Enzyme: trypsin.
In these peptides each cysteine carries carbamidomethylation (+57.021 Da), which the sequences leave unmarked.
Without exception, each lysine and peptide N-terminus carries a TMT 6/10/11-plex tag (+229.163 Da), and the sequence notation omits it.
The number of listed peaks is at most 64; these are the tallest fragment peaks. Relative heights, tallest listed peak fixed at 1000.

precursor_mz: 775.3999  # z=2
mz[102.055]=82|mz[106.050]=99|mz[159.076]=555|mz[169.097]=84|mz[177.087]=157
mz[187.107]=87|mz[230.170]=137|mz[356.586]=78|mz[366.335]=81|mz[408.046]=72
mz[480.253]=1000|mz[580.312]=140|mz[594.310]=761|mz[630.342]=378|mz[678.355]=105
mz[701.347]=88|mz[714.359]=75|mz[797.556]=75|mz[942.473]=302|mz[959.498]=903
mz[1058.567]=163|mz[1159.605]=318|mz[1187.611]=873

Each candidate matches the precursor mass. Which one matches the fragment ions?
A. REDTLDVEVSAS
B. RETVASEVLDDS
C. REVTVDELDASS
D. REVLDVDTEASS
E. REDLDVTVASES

The peptide is REDTLDVEVSAS (A). b and y ions matched in the spectrum: 8 for A, 1 for B, 2 for C, 1 for D and 3 for E.

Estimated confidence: confident, 99%
Fragment assignments: 480.25 -> b6^2 | 959.50 -> b6 | 1187.61 -> b8 | 594.31 -> b8^2 | 159.08 -> y2-H2O | 630.34 -> b3 | 942.47 -> b6-NH3 | 1058.57 -> b7 | 177.09 -> y2 | 230.17 -> whole tag | 678.36 -> b10-H2O^2 | 106.05 -> y1 | 187.11 -> VS internal | 169.10 -> VS-H2O internal | 102.06 -> E immonium | 714.36 -> b4-NH3